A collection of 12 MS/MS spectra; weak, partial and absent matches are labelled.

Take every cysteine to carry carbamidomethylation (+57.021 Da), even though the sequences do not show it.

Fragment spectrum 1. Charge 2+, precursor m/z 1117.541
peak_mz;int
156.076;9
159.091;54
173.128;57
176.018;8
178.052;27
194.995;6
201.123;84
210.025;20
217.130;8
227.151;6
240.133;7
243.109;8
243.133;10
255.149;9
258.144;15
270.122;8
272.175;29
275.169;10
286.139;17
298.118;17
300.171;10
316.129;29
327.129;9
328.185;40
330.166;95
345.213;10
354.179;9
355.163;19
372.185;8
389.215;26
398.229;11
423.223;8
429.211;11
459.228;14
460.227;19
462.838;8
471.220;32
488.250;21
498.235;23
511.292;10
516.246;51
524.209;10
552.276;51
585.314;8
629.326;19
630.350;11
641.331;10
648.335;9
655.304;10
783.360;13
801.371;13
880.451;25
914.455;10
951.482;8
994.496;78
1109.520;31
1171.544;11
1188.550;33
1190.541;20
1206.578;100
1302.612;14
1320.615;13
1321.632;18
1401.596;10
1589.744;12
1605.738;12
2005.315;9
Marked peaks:
275.169  y2
389.215  y3
552.276  y4
880.451  y8
994.496  y9
1109.520  y10
1206.578  y11
1320.615  y12
1605.738  y15
201.123  b2
330.166  b3
516.246  b4
629.326  b5
801.371  b7
914.455  b8
258.144  y2-NH3
372.185  y3-NH3
648.335  y5-NH3
1188.550  y11-H2O
1302.612  y12-H2O
498.235  b4-H2O
783.360  b7-H2O
173.128  a2
488.250  a4
243.109  int. NQ
243.133  int. LE
272.175  int. WI-CO
286.139  int. IGD
298.118  int. EW-H2O
300.171  int. WI
316.129  int. EW
327.129  int. NPN[+0.9840]
429.211  int. LEW
159.091  immonium W
Leading candidate: SLEWIGDINPN[+0.9840]NGGTIYNQK
Confidence: 98%

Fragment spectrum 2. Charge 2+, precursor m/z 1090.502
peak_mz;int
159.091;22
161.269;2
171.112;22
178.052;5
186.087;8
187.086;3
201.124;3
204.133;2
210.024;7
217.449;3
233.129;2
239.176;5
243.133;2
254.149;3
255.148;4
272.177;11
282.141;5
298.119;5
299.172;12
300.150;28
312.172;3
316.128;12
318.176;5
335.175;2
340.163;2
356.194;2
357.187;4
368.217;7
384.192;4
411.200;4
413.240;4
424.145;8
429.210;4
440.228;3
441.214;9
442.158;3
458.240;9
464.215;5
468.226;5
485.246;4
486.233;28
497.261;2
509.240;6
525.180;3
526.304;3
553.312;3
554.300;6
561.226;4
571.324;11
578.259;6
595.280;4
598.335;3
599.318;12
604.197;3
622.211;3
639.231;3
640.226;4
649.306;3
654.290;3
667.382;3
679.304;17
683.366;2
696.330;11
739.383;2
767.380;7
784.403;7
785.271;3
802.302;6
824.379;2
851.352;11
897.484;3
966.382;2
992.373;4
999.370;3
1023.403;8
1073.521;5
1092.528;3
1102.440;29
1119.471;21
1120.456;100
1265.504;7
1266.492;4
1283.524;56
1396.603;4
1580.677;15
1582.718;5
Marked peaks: none made
Leading candidate: unknown

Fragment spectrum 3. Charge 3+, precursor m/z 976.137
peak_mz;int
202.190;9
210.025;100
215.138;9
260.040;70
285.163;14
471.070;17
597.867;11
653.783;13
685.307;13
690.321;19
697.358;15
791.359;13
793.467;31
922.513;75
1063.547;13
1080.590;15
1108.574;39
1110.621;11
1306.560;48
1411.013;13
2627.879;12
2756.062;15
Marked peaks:
690.321  y5
791.359  y6
1306.560  y11
653.783  y11 2+
285.163  b2
793.467  b7
922.513  b8
1108.574  b9
1080.590  a9
Leading candidate: QRPIQGLEWIGNIDPSDSETHYNQ[+0.9840]K
Confidence: 55%
Close rivals: QRPIQGLEWIGNIDPSDSETHYN[+0.9840]QK (30%); another sequence or form (15%)
Localization is not certain.

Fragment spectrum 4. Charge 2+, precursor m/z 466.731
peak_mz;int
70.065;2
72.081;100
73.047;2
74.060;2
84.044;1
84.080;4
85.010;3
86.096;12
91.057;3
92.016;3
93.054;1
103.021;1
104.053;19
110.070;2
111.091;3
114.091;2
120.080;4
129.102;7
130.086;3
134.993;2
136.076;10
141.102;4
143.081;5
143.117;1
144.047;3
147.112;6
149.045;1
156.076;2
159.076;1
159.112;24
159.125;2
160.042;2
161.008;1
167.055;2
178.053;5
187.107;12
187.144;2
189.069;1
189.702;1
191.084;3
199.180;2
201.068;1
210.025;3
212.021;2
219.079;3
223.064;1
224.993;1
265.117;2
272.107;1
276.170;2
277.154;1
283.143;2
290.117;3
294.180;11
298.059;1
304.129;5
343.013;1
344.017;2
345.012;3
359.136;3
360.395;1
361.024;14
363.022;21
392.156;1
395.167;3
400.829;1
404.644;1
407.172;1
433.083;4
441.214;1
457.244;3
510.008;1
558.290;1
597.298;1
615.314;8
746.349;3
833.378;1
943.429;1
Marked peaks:
147.112  y1
294.180  y2
457.244  y3
558.290  y4
615.314  y5
746.349  y6
833.378  y7
187.107  b2
129.102  y1-H2O
130.086  y1-NH3
276.170  y2-H2O
277.154  y2-NH3
597.298  y5-H2O
159.112  a2
159.076  int. GT
189.069  int. MG
191.084  int. SM-CO
201.068  int. SM-H2O
219.079  int. SM
265.117  int. TY
272.107  int. MGT-H2O
290.117  int. MGT
72.081  immonium V
74.060  immonium T
84.080  immonium K-NH3
104.053  immonium M
120.080  immonium F
136.076  immonium Y
Leading candidate: VSMGTYFK
Confidence: 99%

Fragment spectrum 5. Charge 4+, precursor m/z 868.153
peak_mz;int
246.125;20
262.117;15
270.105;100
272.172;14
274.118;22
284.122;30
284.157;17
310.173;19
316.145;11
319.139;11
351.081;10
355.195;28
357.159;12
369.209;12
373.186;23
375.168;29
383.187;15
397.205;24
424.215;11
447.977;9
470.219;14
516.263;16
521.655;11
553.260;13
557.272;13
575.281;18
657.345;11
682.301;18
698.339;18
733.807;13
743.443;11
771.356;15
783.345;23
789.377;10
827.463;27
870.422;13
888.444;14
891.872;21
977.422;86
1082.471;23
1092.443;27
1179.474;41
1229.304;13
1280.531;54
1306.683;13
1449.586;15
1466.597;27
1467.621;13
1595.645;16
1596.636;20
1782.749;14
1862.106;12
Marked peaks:
310.173  y2
424.215  y3
553.260  y4
682.301  y5
783.345  y6
977.422  y8
1092.443  y9
1179.474  y10
1280.531  y11
1466.597  y12
733.807  y12 2+
1595.645  y13
1082.471  y19 2+
516.263  b5
789.377  b7
888.444  b8
1449.586  y12-NH3
284.122  b3-H2O
397.205  b4-H2O
771.356  b7-H2O
870.422  b8-H2O
246.125  int. CL-CO
262.117  int. FN
270.105  int. PGD
274.118  int. CL
316.145  int. DIS
319.139  int. GFN
373.186  int. CLV
375.168  int. LTC
383.187  int. PGDI
470.219  int. PGDIS
1596.636  y13 13C
Leading candidate: DVSLTCLVVGFNPGDISVEWTSN[+0.9840]GHTEENYK with an M+1 precursor
Confidence: 90%

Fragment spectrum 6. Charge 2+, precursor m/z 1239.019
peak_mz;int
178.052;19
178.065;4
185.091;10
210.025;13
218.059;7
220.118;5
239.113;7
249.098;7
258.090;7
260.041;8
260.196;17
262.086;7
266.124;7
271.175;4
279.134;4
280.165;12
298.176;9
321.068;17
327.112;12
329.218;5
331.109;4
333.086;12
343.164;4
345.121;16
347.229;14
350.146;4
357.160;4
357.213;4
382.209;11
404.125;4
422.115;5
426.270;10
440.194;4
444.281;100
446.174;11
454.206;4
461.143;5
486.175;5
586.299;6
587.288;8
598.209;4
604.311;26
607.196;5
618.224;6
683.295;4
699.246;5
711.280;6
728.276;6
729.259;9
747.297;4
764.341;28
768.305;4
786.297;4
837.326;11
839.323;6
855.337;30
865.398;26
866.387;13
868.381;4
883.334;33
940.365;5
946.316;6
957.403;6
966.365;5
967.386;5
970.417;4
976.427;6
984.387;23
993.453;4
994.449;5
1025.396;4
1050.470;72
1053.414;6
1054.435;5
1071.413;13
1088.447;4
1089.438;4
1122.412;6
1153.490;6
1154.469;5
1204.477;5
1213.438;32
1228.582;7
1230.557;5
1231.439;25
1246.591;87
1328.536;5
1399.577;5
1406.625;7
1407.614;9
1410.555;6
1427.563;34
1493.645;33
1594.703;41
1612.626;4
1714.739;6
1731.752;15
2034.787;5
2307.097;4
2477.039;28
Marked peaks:
260.196  y2
347.229  y3
444.281  y4
604.311  y5
764.341  y6
865.398  y7
993.453  y8
1050.470  y9
1246.591  y11
1406.625  y12
1493.645  y13
1594.703  y14
1731.752  y15
866.387  y15 2+
343.164  b4
618.224  b6
883.334  b8
984.387  b9
1071.413  b10
1231.439  b11
1427.563  b13
1612.626  b15
329.218  y3-H2O
426.270  y4-H2O
586.299  y5-H2O
587.288  y5-NH3
976.427  y8-NH3
1228.582  y11-H2O
1714.739  y15-NH3
728.276  b7-H2O
729.259  b7-NH3
966.365  b9-H2O
1053.414  b10-H2O
1213.438  b11-H2O
1410.555  b13-NH3
855.337  a8
1399.577  a13
2477.039  prec
185.091  int. PS
218.059  int. GC
239.113  int. HT
258.090  int. CP
262.086  int. TC
266.124  int. QH
280.165  int. PSL-H2O
298.176  int. PSL
321.068  int. CC
327.112  int. SCP-H2O
333.086  int. GCD
345.121  int. SCP
357.160  int. CPV
382.209  int. PVGQ
404.125  int. CDQ
422.115  int. TCC
454.206  int. QHTS
461.143  int. GCDQ
486.175  int. HTSC
994.449  y8 13C
Leading candidate: GDIGCDQHTSCPVGQTCCPSLK
Confidence: 99%

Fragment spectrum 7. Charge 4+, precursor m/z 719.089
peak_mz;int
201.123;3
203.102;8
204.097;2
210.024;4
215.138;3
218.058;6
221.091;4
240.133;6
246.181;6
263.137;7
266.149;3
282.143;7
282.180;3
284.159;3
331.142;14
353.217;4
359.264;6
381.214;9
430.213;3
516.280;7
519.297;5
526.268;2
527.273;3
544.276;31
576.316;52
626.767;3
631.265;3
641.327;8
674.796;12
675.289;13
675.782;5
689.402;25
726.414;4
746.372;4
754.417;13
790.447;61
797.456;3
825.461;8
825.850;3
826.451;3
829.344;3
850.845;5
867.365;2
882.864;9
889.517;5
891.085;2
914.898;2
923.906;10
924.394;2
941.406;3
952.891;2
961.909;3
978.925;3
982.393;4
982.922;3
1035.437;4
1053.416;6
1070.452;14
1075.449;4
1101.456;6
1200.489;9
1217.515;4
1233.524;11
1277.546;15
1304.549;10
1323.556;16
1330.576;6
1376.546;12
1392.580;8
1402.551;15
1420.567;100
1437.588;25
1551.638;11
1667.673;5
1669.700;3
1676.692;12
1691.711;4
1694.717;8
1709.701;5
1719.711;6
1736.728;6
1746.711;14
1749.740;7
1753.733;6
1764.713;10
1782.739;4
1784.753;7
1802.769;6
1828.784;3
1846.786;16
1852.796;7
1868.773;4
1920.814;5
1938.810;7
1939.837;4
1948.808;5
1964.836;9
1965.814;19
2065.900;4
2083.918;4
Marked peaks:
246.181  y2
359.264  y3
519.297  y4
576.316  y5
689.402  y6
790.447  y7
889.517  y8
1749.740  y17
1846.786  y18
923.906  y18 2+
203.102  b2
746.372  b7
1551.638  b15
1753.733  b17
2083.918  b21
1828.784  y18-H2O
914.898  y18-H2O 2+
282.143  b3-H2O
2065.900  b21-H2O
266.149  int. PSV-H2O
282.180  int. PLA
284.159  int. PSV
331.142  int. LGC
381.214  int. PPSV
430.213  int. GCLV
544.276  int. PPSVY
641.327  int. PPSVYP
Leading candidate: TTPPSVYPLAPGCGDTTGSSVTLGCLVK, carrying a calcium ion in place of two protons (+37.947 Da) at an undetermined site
Confidence: 40%
Close rivals: another sequence or form (60%)

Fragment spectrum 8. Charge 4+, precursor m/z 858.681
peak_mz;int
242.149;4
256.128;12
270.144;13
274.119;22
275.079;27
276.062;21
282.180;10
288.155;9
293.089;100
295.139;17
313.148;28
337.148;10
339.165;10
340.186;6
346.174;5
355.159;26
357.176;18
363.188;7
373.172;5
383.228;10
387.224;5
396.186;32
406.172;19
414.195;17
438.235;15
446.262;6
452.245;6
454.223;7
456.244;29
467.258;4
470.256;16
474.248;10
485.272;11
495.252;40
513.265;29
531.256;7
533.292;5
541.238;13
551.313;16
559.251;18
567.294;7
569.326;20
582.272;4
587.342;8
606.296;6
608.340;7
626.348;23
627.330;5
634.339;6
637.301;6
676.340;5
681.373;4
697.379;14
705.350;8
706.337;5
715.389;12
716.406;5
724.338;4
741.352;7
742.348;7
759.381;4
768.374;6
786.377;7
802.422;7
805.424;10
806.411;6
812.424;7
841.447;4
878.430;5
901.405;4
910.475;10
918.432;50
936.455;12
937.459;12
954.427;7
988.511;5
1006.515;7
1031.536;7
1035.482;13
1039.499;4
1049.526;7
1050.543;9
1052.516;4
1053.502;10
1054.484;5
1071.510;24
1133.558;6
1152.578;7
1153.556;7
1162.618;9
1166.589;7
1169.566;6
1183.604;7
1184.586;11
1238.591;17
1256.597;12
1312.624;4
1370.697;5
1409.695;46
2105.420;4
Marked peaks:
293.089  y2
406.172  y3
606.296  y5
918.432  y8
288.155  b3
474.248  b5
587.342  b6
715.389  b7
802.422  b8
1006.515  b10
1169.566  b11
1256.597  b12
275.079  y2-H2O
276.062  y2-NH3
901.405  y8-NH3
270.144  b3-H2O
357.176  b4-H2O
456.244  b5-H2O
569.326  b6-H2O
697.379  b7-H2O
841.447  b9-H2O
988.511  b10-H2O
1152.578  b11-NH3
1238.591  b12-H2O
295.139  int. PSQ-H2O
313.148  int. PSQ
373.172  int. PSST
387.224  int. SSVL
414.195  int. PSQT
513.265  int. PSQTV
559.251  int. PSSTW
626.348  int. PSQTVI
Leading candidate: TVSSVLQSGFYSLSSLVTVPSSTWPSQTVICN
Confidence: 90%

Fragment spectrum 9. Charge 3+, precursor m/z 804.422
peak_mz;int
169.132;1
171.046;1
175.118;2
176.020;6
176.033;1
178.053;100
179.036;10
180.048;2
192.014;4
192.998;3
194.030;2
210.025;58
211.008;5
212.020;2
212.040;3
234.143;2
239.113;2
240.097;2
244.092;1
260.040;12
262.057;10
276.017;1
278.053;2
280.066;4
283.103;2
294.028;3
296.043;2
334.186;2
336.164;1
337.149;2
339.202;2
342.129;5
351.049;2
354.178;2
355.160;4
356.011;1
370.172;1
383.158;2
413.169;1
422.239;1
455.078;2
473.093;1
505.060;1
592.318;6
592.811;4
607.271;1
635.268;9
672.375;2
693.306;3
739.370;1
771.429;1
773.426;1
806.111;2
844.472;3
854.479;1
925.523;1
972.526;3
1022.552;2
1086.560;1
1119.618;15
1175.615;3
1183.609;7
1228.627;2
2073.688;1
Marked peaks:
771.429  y8
1086.560  y11
1183.609  y12
592.318  y12 2+
334.186  b3
672.375  b6
773.426  b7
844.472  b8
972.526  b9
1228.627  b11
1022.552  y11-CH4SO
169.132  a2
Leading candidate: PVHPIQTAQQQPPAM[+15.9949]VNISGGPK
Confidence: 70%
Close rivals: PVHPIQTAQQQPP[+15.9949]AMVNISGGPK (15%); another sequence or form (15%)
Localization is not certain.

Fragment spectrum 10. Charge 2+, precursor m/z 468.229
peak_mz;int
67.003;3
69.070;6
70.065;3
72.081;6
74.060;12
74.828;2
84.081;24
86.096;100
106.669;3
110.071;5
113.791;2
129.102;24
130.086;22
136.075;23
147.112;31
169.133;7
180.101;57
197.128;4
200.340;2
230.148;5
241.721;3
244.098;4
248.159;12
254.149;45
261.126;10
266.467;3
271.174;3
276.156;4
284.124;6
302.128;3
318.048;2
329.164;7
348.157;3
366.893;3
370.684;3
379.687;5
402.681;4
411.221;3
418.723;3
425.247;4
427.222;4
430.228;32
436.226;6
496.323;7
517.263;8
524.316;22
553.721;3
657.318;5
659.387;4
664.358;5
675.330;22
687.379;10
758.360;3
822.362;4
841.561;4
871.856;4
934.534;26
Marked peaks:
147.112  y1
276.156  y2
430.228  y4
517.263  y5
675.330  y7
822.362  y8
261.126  b2
348.157  b3
129.102  y1-H2O
130.086  y1-NH3
657.318  y7-H2O
329.164  y7-H2O 2+
402.681  y8-H2O 2+
197.128  b2-CH4SO
436.226  prec-CH4SO 2+
284.124  int. PGE
70.065  immonium P
84.081  immonium K-NH3
86.096  immonium L/I
Leading candidate: IM[+15.9949]SASPGEK
Confidence: 50%
Close rivals: LM[+15.9949]SASPGEK (50%)
Leucine and isoleucine cannot be told apart here.

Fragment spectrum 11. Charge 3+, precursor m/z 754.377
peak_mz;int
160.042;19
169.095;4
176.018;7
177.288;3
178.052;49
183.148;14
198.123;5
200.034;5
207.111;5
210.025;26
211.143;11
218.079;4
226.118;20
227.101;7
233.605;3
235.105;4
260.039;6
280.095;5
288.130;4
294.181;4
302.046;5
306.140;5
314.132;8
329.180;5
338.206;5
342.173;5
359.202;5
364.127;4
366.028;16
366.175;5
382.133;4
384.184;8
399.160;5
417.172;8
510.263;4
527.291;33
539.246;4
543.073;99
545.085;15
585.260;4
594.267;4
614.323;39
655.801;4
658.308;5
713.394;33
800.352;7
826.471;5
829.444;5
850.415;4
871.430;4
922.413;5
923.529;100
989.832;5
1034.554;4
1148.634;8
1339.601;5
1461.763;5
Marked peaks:
359.202  y3
527.291  y5
614.323  y6
713.394  y7
826.471  y8
923.529  y9
1148.634  y11
1461.763  y14
417.172  b5
585.260  b7
800.352  b9
342.173  y3-NH3
207.111  y4-NH3 2+
510.263  y5-NH3
1034.554  y10-NH3
399.160  b5-H2O
314.132  int. PES
384.184  int. QPAS
539.246  int. PESPQ
Leading candidate: SGSGQPASQPESPQPLVSPAPSR
Confidence: 90%

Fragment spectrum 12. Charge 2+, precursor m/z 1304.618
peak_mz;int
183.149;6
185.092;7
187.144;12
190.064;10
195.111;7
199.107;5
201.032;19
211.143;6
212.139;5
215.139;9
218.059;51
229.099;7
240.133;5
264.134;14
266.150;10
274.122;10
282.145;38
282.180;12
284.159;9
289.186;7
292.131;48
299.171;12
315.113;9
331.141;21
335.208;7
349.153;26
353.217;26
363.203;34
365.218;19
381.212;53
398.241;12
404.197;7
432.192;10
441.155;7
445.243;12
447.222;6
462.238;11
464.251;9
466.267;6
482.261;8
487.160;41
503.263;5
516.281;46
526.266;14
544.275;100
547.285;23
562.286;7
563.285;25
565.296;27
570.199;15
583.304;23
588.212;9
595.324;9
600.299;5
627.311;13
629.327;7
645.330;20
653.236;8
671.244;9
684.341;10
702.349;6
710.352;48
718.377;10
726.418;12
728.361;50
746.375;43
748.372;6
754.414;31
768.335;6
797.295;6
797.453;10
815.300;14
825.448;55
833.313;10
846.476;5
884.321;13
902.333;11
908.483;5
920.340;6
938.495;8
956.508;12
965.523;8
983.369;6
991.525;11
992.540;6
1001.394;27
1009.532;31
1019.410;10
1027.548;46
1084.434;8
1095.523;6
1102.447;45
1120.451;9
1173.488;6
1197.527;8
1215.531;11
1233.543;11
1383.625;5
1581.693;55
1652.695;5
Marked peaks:
292.131  y2
349.153  y3
462.238  y4
563.285  y5
1095.523  y11
1581.693  y16
1652.695  y17
583.304  b6
746.375  b7
956.508  b9
1027.548  b10
274.122  y2-H2O
331.141  y3-H2O
185.092  b2-H2O
282.145  b3-H2O
565.296  b6-H2O
728.361  b7-H2O
938.495  b9-H2O
1009.532  b10-H2O
718.377  a7
266.150  int. PSV-H2O
282.180  int. PLA
284.159  int. PSV
315.113  int. PGC
381.212  int. PPSV
432.192  int. TLGC
445.243  int. YPLA
447.222  int. PSVY
487.160  int. PGCGD
544.275  int. PPSVY
Leading candidate: TTPPSVYPLAPGCGDTTGSSVTLGCL
Confidence: 90%

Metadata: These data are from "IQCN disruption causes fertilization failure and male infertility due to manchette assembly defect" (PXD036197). The biological source of the sample is Mus musculus. The study examines how loss of the IQ-motif protein IQCN causes sperm head defects and fertilization failure. Calmodulin was immunoprecipitated from testes of wild-type and Iqcn knockout mice (two per group) and co-precipitated proteins were quantified label-free by LC-MS to find calmodulin-binding proteins altered by IQCN loss. For digestion, trypsin was used. Spectrometer: Q Exactive HF. Charge deconvolution was applied to those fragments whose charge was readable.